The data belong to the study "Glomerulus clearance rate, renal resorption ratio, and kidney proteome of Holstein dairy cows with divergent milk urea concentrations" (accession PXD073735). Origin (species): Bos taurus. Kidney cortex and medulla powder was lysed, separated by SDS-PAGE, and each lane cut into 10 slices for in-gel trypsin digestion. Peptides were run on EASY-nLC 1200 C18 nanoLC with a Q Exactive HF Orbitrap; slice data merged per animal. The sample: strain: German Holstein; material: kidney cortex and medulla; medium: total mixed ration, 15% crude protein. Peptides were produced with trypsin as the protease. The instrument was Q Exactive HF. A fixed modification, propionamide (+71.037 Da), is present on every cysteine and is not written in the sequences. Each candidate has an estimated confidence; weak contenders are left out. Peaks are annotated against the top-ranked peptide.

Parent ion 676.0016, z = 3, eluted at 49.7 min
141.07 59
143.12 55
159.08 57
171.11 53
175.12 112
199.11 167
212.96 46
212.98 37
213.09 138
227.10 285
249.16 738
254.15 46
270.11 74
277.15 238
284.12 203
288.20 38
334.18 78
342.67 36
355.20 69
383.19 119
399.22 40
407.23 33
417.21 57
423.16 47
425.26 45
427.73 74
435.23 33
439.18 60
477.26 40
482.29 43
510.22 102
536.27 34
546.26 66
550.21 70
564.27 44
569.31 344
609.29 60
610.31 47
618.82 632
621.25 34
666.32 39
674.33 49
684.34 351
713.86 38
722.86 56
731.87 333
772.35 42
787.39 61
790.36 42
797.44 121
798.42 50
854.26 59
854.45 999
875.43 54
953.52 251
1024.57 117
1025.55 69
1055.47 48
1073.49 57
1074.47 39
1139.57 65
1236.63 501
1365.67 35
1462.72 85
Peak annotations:
| m/z | ion |
|---|---|
| 175.12 | y1+ |
| 288.20 | y2+ |
| 425.26 | y3+ |
| 482.29 | y4+ |
| 569.31 | y5+ |
| 684.34 | y6+ |
| 342.67 | y6++ |
| 797.44 | y7+ |
| 399.22 | y7++ |
| 854.45 | y8+ |
| 427.73 | y8++ |
| 953.52 | y9+ |
| 477.26 | y9++ |
| 1024.57 | y10+ |
| 1139.57 | y11+ |
| 1236.63 | y12+ |
| 618.82 | y12++ |
| 1365.67 | y13+ |
| 1462.72 | y14+ |
| 731.87 | y14++ |
| 875.43 | y17++ |
| 277.15 | b2+ |
| 334.18 | b3+ |
| 435.23 | b4+ |
| 564.27 | b5+ |
| 790.36 | b7+ |
| 1073.49 | b10+ |
| 610.31 | y12-NH3++ |
| 674.33 | y13-H2O++ |
| 722.86 | y14-H2O++ |
| 787.39 | y15-H2O++ |
| 417.21 | b4-H2O+ |
| 546.26 | b5-H2O+ |
| 772.35 | b7-H2O+ |
| 1055.47 | b10-H2O+ |
| 249.16 | a2+ |
| 407.23 | a4+ |
| 141.07 | internal GT-H2O |
| 143.12 | internal LG-CO |
| 159.08 | internal GT |
| 171.11 | internal LG |
| 199.11 | internal Q[Deamidated]P-CO |
| 213.09 | internal PD |
| 227.10 | internal Q[Deamidated]P |
| 284.12 | internal PDA |
| 383.19 | internal PDAV |
| 439.18 | internal PEPD |
| 510.22 | internal PEPDA |
| 609.29 | internal PEPDAV |
Suggested sequence: YLGTQ[Deamidated]PEPDAVGLDSGHIR, 0.99
Elemental formula: C88H136N24O31; Bond coverage: 17 of 18; Taxon: Bos taurus; Observed mass: 2024.983 Da